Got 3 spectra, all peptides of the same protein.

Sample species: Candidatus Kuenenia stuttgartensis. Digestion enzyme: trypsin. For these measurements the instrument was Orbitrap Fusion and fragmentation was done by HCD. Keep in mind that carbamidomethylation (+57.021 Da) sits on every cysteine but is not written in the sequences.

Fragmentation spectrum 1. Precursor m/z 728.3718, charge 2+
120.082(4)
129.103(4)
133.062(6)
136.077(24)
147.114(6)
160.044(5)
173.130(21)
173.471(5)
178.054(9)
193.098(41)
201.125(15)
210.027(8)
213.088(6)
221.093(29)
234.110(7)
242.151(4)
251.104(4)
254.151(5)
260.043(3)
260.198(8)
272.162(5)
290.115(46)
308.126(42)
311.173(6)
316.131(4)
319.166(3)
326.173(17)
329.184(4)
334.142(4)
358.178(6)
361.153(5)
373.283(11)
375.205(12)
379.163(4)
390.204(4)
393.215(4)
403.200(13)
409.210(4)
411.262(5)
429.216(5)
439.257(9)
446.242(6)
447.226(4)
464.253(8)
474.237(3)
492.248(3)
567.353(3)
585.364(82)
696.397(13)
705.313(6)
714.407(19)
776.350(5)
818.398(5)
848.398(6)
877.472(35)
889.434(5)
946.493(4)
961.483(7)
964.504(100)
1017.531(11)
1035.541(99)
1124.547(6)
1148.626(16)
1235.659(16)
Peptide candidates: {"GYSLASYEPDLLK": "very high"}
Assigned peaks: {"129.103": "y1-H2O+", "136.077": "Y immonium", "147.114": "y1+", "173.130": "SL-CO internal", "193.098": "a2+", "201.125": "SL internal", "213.088": "PD internal", "221.093": "b2+", "251.104": "YS internal", "254.151": "SLA-H2O internal", "260.198": "y2+", "272.162": "SLA internal", "290.115": "b3-H2O+", "308.126": "b3+", "326.173": "PDL internal", "373.283": "y3+", "403.200": "b4-H2O+", "439.257": "PDLL internal", "464.253": "a5+", "474.237": "b5-H2O+", "492.248": "b5+", "567.353": "y5-H2O+", "585.364": "y5+", "696.397": "y6-H2O+", "714.407": "y6+", "877.472": "y7+", "946.493": "y8-H2O+", "964.504": "y8+", "1017.531": "y9-H2O+", "1035.541": "y9+", "1148.626": "y10+", "1235.659": "y11+"}

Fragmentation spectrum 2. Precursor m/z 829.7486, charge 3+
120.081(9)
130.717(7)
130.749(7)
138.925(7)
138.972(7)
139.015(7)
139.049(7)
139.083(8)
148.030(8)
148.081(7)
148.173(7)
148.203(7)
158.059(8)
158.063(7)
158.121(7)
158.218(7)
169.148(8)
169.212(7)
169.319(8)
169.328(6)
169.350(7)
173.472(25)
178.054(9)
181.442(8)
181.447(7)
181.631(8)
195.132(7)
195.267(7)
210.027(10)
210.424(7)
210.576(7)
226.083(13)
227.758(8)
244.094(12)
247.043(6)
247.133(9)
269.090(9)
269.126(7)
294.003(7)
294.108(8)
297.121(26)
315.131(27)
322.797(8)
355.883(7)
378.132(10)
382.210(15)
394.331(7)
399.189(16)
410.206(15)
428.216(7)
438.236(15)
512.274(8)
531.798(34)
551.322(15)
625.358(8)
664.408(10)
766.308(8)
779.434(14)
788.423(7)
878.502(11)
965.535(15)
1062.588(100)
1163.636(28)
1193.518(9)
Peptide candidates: {"ENALFDDFTGTLTPSVDILYQK": "very high"}
Assigned peaks: {"120.081": "F immonium", "226.083": "b2-H2O+", "244.094": "b2+", "297.121": "b3-H2O+", "315.131": "b3+", "378.132": "FDD internal", "399.189": "PSVD internal", "410.206": "b4-H2O+", "428.216": "b4+", "438.236": "y3+", "512.274": "PSVDI internal", "531.798": "y9++", "551.322": "y4+", "625.358": "PSVDIL internal", "664.408": "y5+", "779.434": "y6+", "878.502": "y7+", "965.535": "y8+", "1062.588": "y9+", "1163.636": "y10+", "1193.518": "b11-H2O+"}

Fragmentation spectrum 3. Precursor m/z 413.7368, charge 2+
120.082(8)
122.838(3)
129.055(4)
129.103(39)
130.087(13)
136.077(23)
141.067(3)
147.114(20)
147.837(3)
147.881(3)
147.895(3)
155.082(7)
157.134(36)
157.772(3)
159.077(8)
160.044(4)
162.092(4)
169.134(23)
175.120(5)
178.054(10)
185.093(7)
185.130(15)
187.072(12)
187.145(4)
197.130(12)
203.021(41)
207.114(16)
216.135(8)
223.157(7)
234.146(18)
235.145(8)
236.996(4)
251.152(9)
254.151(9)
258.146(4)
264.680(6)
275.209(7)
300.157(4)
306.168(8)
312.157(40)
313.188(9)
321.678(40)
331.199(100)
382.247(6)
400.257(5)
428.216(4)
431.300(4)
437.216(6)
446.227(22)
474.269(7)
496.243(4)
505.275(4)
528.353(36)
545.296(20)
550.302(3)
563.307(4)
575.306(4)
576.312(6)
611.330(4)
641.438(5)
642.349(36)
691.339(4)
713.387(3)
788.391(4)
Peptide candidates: {"LAPVDPSK": "very high"}
Assigned peaks: {"129.103": "y1-H2O+", "130.087": "y1-NH3+", "147.114": "y1+", "157.134": "a2+", "169.134": "PV-CO internal", "185.093": "PS internal", "185.130": "b2+", "197.130": "PV internal", "216.135": "y2-H2O+", "234.146": "y2+", "312.157": "PVD internal", "313.188": "y3-H2O+", "321.678": "y6++", "331.199": "y3+", "428.216": "y4-H2O+", "446.227": "y4+", "496.243": "PVDPS internal", "545.296": "y5+", "642.349": "y6+", "713.387": "y7+"}
Apparently also in the isolation window: GEIPGVKK (2+), giving b2+ 187.072, y2+ 275.209, b3+ 300.157, y4+ 431.300, y5+ 528.353, y6+ 641.438

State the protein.
Putative Na(+)-translocating NADH-quinone reductase subunit F (NqrF, Q1Q254, Kuenenia stuttgartiensis).

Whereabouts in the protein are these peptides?
GYSLASYEPDLLK (224-236), LAPVDPSK (241-248), ENALFDDFTGTLTPSVDILYQK (455-476).

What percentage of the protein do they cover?
8% of the protein: 43 of 545 residues.